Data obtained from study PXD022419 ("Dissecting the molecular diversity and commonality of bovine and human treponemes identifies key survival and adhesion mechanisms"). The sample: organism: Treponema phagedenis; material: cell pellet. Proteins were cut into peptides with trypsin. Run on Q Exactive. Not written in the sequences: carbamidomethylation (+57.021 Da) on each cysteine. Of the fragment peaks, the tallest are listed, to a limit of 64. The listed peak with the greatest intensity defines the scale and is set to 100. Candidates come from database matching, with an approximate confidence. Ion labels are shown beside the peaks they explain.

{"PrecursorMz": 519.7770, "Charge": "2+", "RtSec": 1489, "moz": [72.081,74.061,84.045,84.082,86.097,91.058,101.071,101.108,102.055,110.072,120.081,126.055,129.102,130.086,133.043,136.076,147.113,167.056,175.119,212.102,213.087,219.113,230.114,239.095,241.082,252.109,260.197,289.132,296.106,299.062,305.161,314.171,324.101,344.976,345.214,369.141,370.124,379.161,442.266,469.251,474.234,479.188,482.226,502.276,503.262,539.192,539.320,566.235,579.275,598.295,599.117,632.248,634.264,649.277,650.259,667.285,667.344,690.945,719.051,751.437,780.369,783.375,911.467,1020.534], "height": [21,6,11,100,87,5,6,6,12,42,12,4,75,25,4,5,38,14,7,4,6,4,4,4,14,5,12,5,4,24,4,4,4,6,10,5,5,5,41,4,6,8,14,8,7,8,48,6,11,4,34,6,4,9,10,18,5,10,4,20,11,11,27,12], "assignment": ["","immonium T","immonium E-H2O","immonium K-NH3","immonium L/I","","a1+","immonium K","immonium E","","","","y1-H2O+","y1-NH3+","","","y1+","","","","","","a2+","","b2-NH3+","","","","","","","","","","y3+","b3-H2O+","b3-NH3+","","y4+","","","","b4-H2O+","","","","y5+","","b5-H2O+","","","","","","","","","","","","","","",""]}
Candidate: QEELPPPTK (99%)
Modifications: none; Molecular formula: C46H75N11O16; Precursor mass error: +0.1 ppm; Neutral mass: 1037.539 Da